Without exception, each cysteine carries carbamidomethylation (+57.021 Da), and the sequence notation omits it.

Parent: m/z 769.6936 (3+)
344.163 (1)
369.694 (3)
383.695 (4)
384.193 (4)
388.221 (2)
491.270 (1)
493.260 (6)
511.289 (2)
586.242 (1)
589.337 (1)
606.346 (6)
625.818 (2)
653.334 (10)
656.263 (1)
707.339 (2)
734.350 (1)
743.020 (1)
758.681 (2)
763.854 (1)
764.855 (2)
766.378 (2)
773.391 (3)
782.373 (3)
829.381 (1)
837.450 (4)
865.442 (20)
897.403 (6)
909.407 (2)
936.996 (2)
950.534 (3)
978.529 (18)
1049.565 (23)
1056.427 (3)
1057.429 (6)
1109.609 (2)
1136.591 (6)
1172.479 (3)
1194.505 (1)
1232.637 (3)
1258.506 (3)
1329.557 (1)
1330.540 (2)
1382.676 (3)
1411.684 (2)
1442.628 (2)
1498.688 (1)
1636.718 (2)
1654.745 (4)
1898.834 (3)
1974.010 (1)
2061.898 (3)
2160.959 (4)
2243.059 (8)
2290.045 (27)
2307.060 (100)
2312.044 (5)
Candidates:
  RQAHLCVLASNCDEPM[Oxidation]YVK, high, 99%
Modified residues: oxidation on M16
Theoretical neutral mass: 2306.0606 Da
Share of listed intensity explained: 74%
Protein match: Small ribosomal subunit protein eS12 (Rps12, P63323)
Assignments: 383.695 is b6(2+), 493.260 is b4, 586.242 is y9(2+), 589.337 is y5-CH4SO, 606.346 is b5, 625.818 is b11(2+), 653.334 is y5, 656.263 is y11-H2O(2+), 766.378 is b6, 782.373 is y6, 837.450 is a7, 865.442 is b7, 897.403 is y7, 950.534 is a8, 978.529 is b8, 1049.565 is b9, 1057.429 is y8, 1136.591 is b10, 1194.505 is y10-CH4SO, 1232.637 is b11-H2O, 1258.506 is y10, 1329.557 is y11, 1442.628 is y12, 1636.718 is b14-H2O, 1654.745 is b14, 1898.834 is b16, 2061.898 is b17, 2160.959 is b18, 2307.060 is precursor

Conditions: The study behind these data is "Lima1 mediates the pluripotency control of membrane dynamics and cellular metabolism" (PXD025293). Material from Mus musculus was analysed. The sample: treatment: proximity-dependent biotinylation of Lima1 interactors; extract: anti-biotin antibody enrichment of biotinylated peptides. Peptides were generated by digestion with trypsin. Measurements were performed with timsTOF Pro as the instrument. Processing: isotope clusters collapsed and converted to charge 1; other peaks left as measured.